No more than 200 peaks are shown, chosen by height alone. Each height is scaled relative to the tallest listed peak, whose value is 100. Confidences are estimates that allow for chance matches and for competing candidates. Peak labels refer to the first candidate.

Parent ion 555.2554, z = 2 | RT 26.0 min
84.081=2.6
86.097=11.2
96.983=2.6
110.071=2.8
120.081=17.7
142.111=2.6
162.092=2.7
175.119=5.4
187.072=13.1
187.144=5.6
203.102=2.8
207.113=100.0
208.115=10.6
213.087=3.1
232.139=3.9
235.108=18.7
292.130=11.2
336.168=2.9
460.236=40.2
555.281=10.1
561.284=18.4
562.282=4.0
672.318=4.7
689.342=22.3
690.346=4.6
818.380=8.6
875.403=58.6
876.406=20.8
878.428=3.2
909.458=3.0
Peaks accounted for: 120.08 imm F; 175.12 y1; 187.07 internal GE; 207.11 a2; 208.12 a2 isotope; 232.14 y2; 235.11 b2; 292.13 b3; 336.17 y6-H2O++; 460.24 y4; 561.28 y5; 562.28 y5 isotope; 672.32 y6-NH3; 689.34 y6; 690.35 y6 isotope; 818.38 y7; 875.40 y8; 876.41 y8 isotope
Ranking:
1) SFGEQTPMGR - secure, 99%
Elemental formula: C46H72N14O16S | Explained intensity: 88% | Residues whose order the peaks leave open: S1-F2, P7-M8

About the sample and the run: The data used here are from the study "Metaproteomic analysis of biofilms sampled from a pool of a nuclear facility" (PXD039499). Bead-beating extraction, short SDS-PAGE band, reduction and alkylation, trypsin digestion; nanoLC on C18, 60 min gradient, Q Exactive HF data-dependent top20. Experimental condition: organism: biofilm bacterial community (Sphingomonas, Caulobacter, Acidovorax); material: biofilm scraped from pool wall; setting: storage pool for radioactive materials in a nuclear facility. For digestion, trypsin was used. Instrument = Q Exactive HF.